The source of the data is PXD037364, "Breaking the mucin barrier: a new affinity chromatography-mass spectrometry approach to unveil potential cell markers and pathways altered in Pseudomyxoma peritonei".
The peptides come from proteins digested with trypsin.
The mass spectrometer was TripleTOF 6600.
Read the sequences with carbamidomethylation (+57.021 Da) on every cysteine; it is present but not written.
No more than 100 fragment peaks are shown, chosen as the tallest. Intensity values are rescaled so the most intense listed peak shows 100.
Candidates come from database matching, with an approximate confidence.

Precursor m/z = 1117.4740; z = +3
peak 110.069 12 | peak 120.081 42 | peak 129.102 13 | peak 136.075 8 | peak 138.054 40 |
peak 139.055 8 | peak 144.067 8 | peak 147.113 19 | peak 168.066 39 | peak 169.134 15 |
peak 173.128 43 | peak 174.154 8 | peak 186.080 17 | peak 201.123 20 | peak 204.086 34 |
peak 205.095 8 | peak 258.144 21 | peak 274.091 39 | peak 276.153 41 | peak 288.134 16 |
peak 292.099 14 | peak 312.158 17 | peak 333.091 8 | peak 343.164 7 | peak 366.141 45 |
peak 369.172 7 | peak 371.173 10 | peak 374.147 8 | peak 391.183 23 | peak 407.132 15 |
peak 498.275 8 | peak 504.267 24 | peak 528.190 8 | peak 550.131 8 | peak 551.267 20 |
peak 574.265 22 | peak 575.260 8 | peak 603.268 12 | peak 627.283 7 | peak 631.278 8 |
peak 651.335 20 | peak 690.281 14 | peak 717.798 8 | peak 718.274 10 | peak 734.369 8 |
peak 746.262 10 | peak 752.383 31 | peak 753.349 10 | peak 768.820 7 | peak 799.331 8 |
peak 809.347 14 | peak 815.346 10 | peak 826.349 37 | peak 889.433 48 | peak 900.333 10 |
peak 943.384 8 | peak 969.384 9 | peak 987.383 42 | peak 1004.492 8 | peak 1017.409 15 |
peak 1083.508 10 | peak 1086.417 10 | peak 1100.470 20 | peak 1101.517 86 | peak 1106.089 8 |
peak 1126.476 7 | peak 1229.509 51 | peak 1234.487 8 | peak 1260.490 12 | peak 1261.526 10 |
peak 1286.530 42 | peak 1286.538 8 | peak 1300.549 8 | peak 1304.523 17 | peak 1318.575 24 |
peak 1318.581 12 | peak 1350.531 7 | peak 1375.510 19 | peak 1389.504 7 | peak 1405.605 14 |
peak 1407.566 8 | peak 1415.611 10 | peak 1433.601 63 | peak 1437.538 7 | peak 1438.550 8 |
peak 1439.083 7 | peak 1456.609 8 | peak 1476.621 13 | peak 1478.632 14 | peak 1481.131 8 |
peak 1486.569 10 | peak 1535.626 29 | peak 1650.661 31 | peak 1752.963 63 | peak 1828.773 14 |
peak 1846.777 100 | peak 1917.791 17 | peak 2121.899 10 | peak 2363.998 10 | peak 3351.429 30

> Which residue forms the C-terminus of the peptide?
Lysine (K)

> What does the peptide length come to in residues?
The peptide is 30 residues long.

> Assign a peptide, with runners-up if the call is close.
1. SLSEADSHCLEGFAPVDGCGCPDHTFLDEK (confidence 0.99)

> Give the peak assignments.
110.07: immonium H, 120.08: immonium F, 129.10: y(1)-H2O, 147.11: y(1), 173.13: a(2), 201.12: b(2), 258.14: y(2)-H2O, 276.15: y(2), 391.18: y(3), 504.27: y(4), 551.27: y(9)^2+, 603.27: b(6), 631.28: y(10)^2+, 651.34: y(5), 734.37: y(6)-H2O, 752.38: y(6), 809.35: b(8)-H2O, 889.43: y(7), 969.38: b(9)-H2O, 987.38: b(9), 1083.51: y(9)-H2O, 1100.47: b(10), 1101.52: y(9), 1229.51: b(11), 1286.53: b(12), 1300.55: y(11)-H2O, 1318.58: y(11), 1350.53: b(25)^2+, 1405.61: a(13), 1433.60: b(13), 1535.63: y(13), 1650.66: y(14), 1828.77: y(16)-H2O, 1846.78: y(16), 1917.79: y(17), 2121.90: y(19), 2364.00: y(21)

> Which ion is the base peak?
m/z 1846.777: y(16), the last 16 residues (PVDGCGCPDHTFLDEK), charge 1+.

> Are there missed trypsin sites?
The peptide contains none.

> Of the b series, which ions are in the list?
b2, b6, b9, b10, b11, b12, b13 and b25.